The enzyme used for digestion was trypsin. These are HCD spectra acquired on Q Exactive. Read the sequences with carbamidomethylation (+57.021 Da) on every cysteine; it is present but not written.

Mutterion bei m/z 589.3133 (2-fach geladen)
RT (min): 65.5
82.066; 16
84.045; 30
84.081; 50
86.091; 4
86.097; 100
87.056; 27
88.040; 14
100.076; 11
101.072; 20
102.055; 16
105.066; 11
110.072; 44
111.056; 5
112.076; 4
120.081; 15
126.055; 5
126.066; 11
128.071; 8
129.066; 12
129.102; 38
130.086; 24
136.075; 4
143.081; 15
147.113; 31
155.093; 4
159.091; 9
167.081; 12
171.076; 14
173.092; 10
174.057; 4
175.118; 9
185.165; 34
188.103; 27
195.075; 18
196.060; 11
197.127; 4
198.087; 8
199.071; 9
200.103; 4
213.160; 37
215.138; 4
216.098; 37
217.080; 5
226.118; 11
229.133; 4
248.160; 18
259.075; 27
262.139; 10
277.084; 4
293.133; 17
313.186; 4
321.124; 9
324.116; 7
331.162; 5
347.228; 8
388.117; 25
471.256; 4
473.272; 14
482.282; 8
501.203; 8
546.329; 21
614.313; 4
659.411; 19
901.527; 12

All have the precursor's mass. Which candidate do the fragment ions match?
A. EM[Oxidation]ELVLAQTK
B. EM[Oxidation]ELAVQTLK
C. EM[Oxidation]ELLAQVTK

Pick C, EM[Oxidation]ELLAQVTK.

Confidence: confident, 99%
Marked peaks: imm E-H2O (84.05); imm K-NH3 (84.08); imm L/I (86.10); imm Q (101.07); a1+ (102.06); y1-H2O+ (129.10); y1-NH3+ (130.09); y1+ (147.11); y2+ (248.16); b2-H2O+ (259.08); b2+ (277.08); LAQ internal (313.19); y3+ (347.23); b3-H2O+ (388.12); b4-H2O+ (501.20); y5+ (546.33); y6+ (659.41); y8+ (901.53)